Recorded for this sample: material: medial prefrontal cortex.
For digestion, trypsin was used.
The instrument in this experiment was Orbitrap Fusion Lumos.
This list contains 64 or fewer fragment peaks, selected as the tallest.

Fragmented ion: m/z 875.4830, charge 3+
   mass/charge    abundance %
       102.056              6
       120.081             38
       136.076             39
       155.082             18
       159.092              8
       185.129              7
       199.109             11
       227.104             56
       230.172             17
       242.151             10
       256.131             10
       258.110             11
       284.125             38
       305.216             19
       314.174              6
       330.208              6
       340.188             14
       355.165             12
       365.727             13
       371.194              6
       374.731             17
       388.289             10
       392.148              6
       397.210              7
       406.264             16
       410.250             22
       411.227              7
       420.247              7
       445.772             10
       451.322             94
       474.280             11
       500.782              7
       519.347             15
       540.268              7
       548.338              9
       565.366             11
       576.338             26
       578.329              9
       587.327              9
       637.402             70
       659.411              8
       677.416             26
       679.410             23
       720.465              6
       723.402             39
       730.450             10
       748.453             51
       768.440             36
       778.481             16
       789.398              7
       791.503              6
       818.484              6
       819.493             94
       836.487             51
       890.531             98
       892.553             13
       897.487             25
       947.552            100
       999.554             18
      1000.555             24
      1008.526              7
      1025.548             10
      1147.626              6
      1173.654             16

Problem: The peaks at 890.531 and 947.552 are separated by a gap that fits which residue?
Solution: They sit 57.021 apart, and that matches glycine (G) (residue mass 57.021).

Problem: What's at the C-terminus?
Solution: K (lysine).

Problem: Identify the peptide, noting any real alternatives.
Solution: (+304.21)-TLGTAAAGPELAELQEMWK(+304.21) [99%]

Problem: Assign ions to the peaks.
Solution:
947.552 → b8
890.531 → b7
819.493 → b6
451.322 → y1
637.402 → y2
227.104 → int PE
748.453 → b5
284.125 → int GPE
768.440 → y3
677.416 → b4
897.487 → y4
305.216 → tag ion
155.082 → int GP
406.264 → b1
1173.654 → b10
519.347 → b2
340.188 → int PEL
355.165 → int AGPE
199.109 → int PE-CO
258.110 → int QE
242.151 → int LQ
1025.548 → y5
730.450 → b5-H2O
159.092 → imm. W
659.411 → b4-H2O
397.210 → int GPEL
185.129 → int LA
411.227 → int PELA
1008.526 → y5-NH3
540.268 → int PELAE
791.503 → a6
102.056 → imm. E
720.465 → a5
314.174 → int ELA
371.194 → int ELQ
Looks chimeric with: (+304.21)-DGVFLYFEDNAGVIVNNK(+304.21)/3 at m/z 874.81, with y2 565.366, b3 576.338, y3 679.410, b4 723.402, y4 778.481, b5 836.487, b6 999.554